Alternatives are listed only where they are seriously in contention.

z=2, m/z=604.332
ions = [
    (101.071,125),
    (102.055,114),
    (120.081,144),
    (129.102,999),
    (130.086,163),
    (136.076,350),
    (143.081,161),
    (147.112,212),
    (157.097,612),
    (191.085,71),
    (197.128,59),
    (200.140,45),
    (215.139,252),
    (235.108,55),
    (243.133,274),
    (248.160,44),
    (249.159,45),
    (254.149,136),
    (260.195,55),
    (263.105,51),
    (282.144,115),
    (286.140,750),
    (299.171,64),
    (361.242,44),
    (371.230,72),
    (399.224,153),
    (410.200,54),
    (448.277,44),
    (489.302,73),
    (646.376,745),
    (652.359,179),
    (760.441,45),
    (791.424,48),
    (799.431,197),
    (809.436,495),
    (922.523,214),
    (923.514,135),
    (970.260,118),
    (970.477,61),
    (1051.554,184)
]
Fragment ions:
  102.06 imm(E)
  129.10 a1+
  130.09 y1-NH3+
  136.08 imm(Y)
  147.11 y1+
  157.10 b1+
  197.13 internal LT-H2O
  215.14 internal LT
  243.13 internal EI
  248.16 y2+
  286.14 b2+
  361.24 y3+
  371.23 a3+
  399.22 b3+
  448.28 y4+
  646.38 y6+
  791.42 y7-H2O+
  809.44 y7+
  922.52 y8+
Proposed sequence: [Carbamyl]-IEIYPTSLTK [0.99]
Mods: carbamylation on the N-terminus
Molecular formula: C55H90N12O18
Monoisotopic mass: 1206.6496 Da
Cleavages seen: 8 of 9
Organism: Homo sapiens
Neutral mass: 1206.649 Da

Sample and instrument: Organism: Homo sapiens. The sample: method: Q Exactive, LC-MS/MS. Proteins were proteolysed with trypsin. The spectra were recorded with HCD fragmentation.